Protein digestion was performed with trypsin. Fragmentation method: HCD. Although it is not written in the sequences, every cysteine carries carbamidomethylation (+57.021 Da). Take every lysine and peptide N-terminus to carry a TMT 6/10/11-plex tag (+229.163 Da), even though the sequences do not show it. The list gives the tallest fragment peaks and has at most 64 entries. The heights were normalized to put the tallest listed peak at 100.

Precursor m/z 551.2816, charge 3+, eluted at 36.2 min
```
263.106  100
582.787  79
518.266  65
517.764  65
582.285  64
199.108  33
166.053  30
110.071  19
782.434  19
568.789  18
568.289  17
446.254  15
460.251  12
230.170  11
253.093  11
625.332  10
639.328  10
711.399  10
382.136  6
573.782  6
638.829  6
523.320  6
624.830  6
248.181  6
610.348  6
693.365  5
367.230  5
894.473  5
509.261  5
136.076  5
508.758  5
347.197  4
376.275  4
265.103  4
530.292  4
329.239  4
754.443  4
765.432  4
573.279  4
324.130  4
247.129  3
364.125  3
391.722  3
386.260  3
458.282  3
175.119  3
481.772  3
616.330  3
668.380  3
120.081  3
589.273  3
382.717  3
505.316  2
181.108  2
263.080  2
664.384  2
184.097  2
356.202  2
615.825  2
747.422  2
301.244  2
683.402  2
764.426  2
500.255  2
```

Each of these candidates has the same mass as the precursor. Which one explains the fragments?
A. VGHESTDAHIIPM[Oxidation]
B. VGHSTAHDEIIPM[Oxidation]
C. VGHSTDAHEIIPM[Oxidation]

Answer: B
Totals of matched b and y ions: 7 for A, 14 for B and 11 for C.

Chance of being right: 98%
Assignments: 110.071 is H immonium; 166.053 is y1; 199.108 is y2-64; 230.170 is cleaved tag; 253.093 is int HD; 263.106 is y2; 301.244 is a1; 324.130 is int AHD; 329.239 is b1; 347.197 is b5-18^2+; 356.202 is b5^2+; 364.125 is int HDE-18; 382.136 is int HDE; 382.717 is b6-18^2+; 386.260 is b2; 391.722 is b6^2+; 460.251 is b7^2+; 508.758 is b8-18^2+; 509.261 is b8-18^2+ iso1; 517.764 is b8^2+; 518.266 is b8^2+ iso1; 523.320 is b3; 573.279 is b9-18^2+; 582.285 is b9^2+; 582.787 is b9^2+ iso1; 610.348 is b4; 638.829 is b10^2+; 683.402 is a5; 711.399 is b5; 754.443 is a6; 764.426 is b6-18; 782.434 is b6